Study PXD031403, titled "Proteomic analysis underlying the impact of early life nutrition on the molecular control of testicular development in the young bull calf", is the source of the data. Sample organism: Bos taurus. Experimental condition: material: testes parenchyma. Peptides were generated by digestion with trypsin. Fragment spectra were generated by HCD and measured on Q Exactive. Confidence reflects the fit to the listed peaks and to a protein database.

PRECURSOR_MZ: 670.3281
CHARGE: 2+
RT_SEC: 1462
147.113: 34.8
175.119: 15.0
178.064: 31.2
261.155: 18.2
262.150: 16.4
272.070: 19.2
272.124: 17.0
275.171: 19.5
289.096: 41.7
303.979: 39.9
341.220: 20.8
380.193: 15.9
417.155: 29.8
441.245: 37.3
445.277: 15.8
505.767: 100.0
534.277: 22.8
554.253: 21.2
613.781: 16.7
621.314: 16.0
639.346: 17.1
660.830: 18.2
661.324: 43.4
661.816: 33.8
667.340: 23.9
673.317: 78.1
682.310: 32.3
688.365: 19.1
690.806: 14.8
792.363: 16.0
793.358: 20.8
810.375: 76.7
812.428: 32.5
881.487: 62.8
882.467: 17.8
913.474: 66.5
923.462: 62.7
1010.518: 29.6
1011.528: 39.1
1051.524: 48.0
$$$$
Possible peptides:
1. LSESLHPADENK 0.99
Modified residues: none
Monoisotopic mass: 1338.6416 Da
Matched intensity: 34%
Backbone bonds with an ion: 6 of 11
From protein: Biorientation of chromosomes in cell division 1 like 1 (BOD1L1, A0AAA9T5M5)
Position in protein: 632-643
Species: Bos taurus
Peak annotations:
mz,ion
147.113,y1+
261.155,y2+
613.781,y11++
639.346,a6+
661.324,precursor-H2O++
661.816,precursor-NH3++
667.340,b6+
673.317,y6+
792.363,y7-H2O+
793.358,y7-NH3+
810.375,y7+
923.462,y8+